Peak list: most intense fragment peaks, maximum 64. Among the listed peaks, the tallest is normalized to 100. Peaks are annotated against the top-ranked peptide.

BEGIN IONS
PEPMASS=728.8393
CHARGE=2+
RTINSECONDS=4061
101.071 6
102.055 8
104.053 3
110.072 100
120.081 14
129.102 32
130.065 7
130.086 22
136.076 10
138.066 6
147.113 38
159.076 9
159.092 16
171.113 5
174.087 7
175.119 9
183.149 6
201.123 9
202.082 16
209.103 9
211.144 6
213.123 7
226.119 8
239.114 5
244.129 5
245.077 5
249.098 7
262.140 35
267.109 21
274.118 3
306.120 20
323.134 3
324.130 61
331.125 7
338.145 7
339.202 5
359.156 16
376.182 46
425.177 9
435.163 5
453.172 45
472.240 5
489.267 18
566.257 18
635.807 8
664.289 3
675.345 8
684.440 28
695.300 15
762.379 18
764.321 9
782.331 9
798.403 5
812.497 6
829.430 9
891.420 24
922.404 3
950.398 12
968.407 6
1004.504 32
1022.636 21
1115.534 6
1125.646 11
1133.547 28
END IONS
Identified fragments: {"147.113": "y1 +K", "262.140": "y2 +D", "376.182": "y3 +N", "489.267": "y4 +I", "675.345": "y5 +W", "762.379": "y6 +S", "891.420": "y7 +E", "1004.504": "y8 +L", "1133.547": "y9 +E", "635.807": "y10++ +H", "324.130": "b3 +DAH", "453.172": "b4 +E", "566.257": "b5 +L", "695.300": "b6 +E", "782.331": "b7 +S", "968.407": "b8 +W", "129.102": "y1-H2O", "130.086": "y1-NH3", "244.129": "y2-H2O", "359.156": "y3-NH3", "472.240": "y4-NH3", "1115.534": "y9-H2O", "306.120": "b3-H2O", "435.163": "b4-H2O", "764.321": "b7-H2O", "950.398": "b8-H2O", "159.076": "a2", "425.177": "a4", "209.103": "int(AH)", "239.114": "int(HE-CO)", "249.098": "int(HE-H2O)", "267.109": "int(HE)", "274.118": "int(SW)", "338.145": "int(AHE)", "102.055": "imm E", "110.072": "imm H", "159.092": "imm W"}
Peptide: DAHELESWINDK
Confidence: high
Mods: none
Elemental formula: C63H93N17O23
Mass error: +0.7 ppm
Bonds covered: 10 of 11
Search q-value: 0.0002
Measured neutral mass: 1455.664 Da
Order not shown by the fragments: D1-A2

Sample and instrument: The protein sample was treated with trypsin for digestion. Instrument = Q Exactive.